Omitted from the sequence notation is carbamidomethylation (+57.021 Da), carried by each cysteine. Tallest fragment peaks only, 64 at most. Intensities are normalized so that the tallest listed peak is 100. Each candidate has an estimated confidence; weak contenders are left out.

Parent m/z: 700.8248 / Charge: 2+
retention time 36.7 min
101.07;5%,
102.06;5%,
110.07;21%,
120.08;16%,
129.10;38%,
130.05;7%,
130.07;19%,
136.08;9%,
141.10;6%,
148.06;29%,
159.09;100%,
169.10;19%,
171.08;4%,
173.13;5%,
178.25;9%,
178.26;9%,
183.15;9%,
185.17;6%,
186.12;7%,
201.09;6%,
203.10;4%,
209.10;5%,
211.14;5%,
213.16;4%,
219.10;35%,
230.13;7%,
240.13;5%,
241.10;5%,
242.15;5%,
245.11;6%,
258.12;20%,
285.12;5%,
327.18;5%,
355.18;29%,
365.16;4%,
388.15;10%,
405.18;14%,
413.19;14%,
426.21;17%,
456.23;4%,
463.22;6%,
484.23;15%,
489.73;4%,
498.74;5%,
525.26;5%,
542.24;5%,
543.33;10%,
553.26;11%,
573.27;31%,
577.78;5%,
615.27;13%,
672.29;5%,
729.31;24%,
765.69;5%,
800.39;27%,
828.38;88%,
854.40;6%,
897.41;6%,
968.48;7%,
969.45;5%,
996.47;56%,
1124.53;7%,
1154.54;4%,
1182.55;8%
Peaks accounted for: 159.09 imm. W | 828.38 b8 | 996.47 b10 | 219.10 y2 | 573.27 y5 | 148.06 y1 | 355.18 int PAW | 800.39 a8 | 729.31 b7 | 110.07 imm. H | 258.12 b2-H2O | 169.10 int PA | 426.21 int PAWA | 120.08 imm. F | 484.23 b4 | 413.19 b3 | 405.18 y3 | 615.27 b5 | 1182.55 b11 | 968.48 a10 | 130.05 y1-H2O | 141.10 int PA-CO | 463.22 b9++ | 201.09 y2-H2O | 672.29 b6 | 209.10 int HA | 102.06 imm. E | 101.07 imm. Q | 498.74 b10++ | 489.73 b10-H2O++ | 456.23 a4 | 365.16 b7++
What it could be:
1. FQHAMGGVPAWAE (prob. 0.99)
Mods: none | Formula: C64H89N17O17S | Precursor mass error: +0.5 ppm | Intensity explained: 73% | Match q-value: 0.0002 | From protein: U3 small nucleolar RNA-associated protein 18 homolog (UTP18, Q9Y5J1) | Position in protein: 186-198 | Taxon: Homo sapiens | Neutral mass: 1399.635 Da | Residues whose order the peaks leave open: F1-H3

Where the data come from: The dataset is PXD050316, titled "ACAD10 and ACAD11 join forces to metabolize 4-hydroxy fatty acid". Sample organism: Homo sapiens. Conditions of this sample: material: cell lysate affinity pull-down; extract: anti-HA pull-down. Peptides were generated by digestion with Glu-C. Spectra from Orbitrap Fusion Lumos, fragmentation method HCD.